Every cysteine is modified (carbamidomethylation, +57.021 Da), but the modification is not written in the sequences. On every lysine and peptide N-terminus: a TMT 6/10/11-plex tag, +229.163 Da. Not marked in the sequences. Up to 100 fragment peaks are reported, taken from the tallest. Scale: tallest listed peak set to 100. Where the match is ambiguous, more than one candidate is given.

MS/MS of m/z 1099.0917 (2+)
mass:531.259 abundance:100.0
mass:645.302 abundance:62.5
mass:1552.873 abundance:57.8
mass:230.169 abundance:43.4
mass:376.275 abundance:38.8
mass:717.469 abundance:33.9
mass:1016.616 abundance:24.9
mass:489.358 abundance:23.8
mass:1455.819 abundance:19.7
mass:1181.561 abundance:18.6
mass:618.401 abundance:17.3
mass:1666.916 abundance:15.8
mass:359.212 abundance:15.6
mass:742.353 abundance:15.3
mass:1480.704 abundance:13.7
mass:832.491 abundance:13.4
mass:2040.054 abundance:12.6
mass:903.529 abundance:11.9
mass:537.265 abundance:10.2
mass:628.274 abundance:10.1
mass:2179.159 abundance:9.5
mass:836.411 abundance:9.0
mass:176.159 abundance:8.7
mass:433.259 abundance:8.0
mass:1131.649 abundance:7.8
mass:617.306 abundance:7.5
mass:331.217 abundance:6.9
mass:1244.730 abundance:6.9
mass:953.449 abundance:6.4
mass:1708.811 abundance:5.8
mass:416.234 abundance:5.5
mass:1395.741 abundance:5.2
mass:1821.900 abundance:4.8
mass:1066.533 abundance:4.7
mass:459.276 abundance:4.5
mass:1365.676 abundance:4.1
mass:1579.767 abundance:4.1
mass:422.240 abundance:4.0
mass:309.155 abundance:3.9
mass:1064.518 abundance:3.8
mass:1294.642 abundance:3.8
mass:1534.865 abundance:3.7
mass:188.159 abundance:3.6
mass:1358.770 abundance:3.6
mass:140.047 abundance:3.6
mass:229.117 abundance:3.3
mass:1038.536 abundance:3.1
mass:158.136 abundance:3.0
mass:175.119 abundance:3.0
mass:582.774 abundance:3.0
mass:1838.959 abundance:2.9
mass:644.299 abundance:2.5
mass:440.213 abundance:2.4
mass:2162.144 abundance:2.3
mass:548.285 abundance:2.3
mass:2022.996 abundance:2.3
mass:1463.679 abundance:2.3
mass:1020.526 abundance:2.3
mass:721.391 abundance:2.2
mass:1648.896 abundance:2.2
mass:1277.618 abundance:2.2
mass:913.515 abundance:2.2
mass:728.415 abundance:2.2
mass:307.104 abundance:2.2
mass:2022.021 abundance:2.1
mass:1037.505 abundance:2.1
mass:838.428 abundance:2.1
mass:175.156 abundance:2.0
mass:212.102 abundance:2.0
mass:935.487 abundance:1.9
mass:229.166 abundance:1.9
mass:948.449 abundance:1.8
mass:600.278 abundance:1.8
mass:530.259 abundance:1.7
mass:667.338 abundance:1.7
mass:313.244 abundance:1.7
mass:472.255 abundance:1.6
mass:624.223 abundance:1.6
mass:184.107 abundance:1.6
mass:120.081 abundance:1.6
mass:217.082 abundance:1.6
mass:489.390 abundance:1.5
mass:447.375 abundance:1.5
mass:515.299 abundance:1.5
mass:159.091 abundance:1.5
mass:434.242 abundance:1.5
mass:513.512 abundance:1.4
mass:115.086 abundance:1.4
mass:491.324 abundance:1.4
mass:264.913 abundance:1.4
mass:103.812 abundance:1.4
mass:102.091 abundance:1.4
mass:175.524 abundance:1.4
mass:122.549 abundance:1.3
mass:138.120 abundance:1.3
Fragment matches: 184.107 (internal-NP-CO) | 212.102 (internal-NP) | 229.117 (internal-LD) | 230.169 (whole tag) | 309.155 (internal-NPP) | 331.217 (a1+) | 359.212 (b1+) | 376.275 (y1+) | 416.234 (b2+) | 422.240 (internal-PPNL) | 440.213 (internal-PNLD) | 489.358 (y2+) | 531.259 (b3+) | 537.265 (internal-PPNLD) | 617.306 (a4+) | 618.401 (y3+) | 628.274 (b4-NH3+) | 645.302 (b4+) | 717.469 (y4+) | 728.415 (y11++) | 742.353 (b5+) | 832.491 (y5+) | 903.529 (y6+) | 953.449 (b7+) | 1016.616 (y7+) | 1038.536 (a8+) | 1066.533 (b8+) | 1131.649 (y8+) | 1181.561 (b9+) | 1244.730 (y9+) | 1277.618 (b10-NH3+) | 1294.642 (b10+) | 1358.770 (y10+) | 1365.676 (b11+) | 1455.819 (y11+) | 1463.679 (b12-NH3+) | 1480.704 (b12+) | 1534.865 (y12-H2O+) | 1552.873 (y12+) | 1579.767 (b13+) | 1648.896 (y13-H2O+) | 1666.916 (y13+) | 1708.811 (b14+) | 1821.900 (b15+) | 1838.959 (y15+)
Peptide: EGDNPPNLDLADVELK (very strong, 99%)
Modifications: only the fixed ones | Molecular formula: C90[13C]8H159N21[15N]2O33 | Calculated mass: 2196.1680 Da | Protein match: Voltage-dependent calcium channel alpha-2/delta subunit conserved region domain-containing protein (NEMVEDRAFT_v1g199711, A7RNH2) | Location: 132-147 | Protein's organism: Nematostella vectensis | Neutral mass: 2196.169 Da

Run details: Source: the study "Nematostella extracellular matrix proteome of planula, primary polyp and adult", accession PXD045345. In terms of species, the sample is from Nematostella vectensis. Experimental condition: material: decellularized mesoglea (extracellular matrix). Digest: trypsin. Instrument: Q Exactive.